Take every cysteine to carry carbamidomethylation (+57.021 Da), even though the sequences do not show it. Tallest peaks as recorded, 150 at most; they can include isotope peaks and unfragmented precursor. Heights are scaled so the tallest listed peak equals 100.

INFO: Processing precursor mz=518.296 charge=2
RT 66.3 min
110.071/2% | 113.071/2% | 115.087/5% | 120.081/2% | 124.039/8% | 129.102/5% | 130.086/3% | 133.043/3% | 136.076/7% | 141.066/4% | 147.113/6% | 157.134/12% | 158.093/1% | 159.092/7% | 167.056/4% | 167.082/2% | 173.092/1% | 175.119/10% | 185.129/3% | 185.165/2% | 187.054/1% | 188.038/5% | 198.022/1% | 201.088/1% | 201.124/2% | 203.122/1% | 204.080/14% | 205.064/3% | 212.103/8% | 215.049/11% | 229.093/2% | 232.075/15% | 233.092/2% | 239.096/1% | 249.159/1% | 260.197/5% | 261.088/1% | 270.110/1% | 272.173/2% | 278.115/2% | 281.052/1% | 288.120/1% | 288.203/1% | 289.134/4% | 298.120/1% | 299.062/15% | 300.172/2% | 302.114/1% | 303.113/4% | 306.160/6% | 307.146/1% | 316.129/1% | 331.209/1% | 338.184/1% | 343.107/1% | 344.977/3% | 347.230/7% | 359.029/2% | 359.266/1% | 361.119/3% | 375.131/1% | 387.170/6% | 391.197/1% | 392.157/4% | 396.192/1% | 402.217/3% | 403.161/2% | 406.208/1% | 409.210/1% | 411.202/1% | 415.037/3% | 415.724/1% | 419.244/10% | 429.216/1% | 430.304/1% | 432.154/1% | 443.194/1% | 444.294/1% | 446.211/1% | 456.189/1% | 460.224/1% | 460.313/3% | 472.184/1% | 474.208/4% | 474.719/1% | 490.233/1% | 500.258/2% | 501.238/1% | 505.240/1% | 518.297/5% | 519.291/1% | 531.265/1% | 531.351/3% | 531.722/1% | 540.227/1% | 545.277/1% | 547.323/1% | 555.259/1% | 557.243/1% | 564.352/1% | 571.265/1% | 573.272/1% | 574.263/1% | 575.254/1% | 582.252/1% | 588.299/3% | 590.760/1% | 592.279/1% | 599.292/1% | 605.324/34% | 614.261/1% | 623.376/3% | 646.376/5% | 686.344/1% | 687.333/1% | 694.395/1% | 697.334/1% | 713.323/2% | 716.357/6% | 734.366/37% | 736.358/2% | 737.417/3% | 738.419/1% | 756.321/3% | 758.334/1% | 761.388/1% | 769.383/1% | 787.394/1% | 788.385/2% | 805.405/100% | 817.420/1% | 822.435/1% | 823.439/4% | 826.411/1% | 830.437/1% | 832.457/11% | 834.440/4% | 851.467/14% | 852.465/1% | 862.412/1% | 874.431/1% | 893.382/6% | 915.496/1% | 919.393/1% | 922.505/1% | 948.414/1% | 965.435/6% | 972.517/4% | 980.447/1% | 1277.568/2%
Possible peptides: {"ALNNYISLK": "90%"}
Modified residues: none; Molecular formula: C47H78N12O14; Calculated mass: 1034.5760 Da; Share of listed intensity explained: 15%; Neutral mass: 1034.577 Da
Fragment matches: {"129.102": "y1-H2O+", "130.086": "y1-NH3+", "136.076": "imm Y", "147.113": "y1+", "157.134": "a2+", "185.129": "b2+", "260.197": "y2+", "347.230": "y3+", "396.192": "b4-NH3+", "460.313": "y4+", "518.297": "precursor++", "623.376": "y5+", "737.417": "y6+", "738.419": "y6+ isotope", "834.440": "y7-NH3+", "851.467": "y7+", "852.465": "y7+ isotope"}
Another precursor seems to contribute: ACAEWLMR (2+, m/z 518.74): y1+ 175.119, b2+ 232.075, b3+ 303.113, y2+ 306.160, y3+ 419.244, b4+ 432.154, y4+ 605.324, y5+ 734.366, y6+ 805.405, y7+ 965.435

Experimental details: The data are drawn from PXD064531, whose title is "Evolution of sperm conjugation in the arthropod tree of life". Recorded for this sample: organism: Cuerna striata; material: spermatostyles (pooled from several males); extract: SDS-PAGE gel slice, in-gel tryptic digest; fraction: gel slice 4. enzyme=trypsin. Acquisition was done on Orbitrap Fusion Lumos.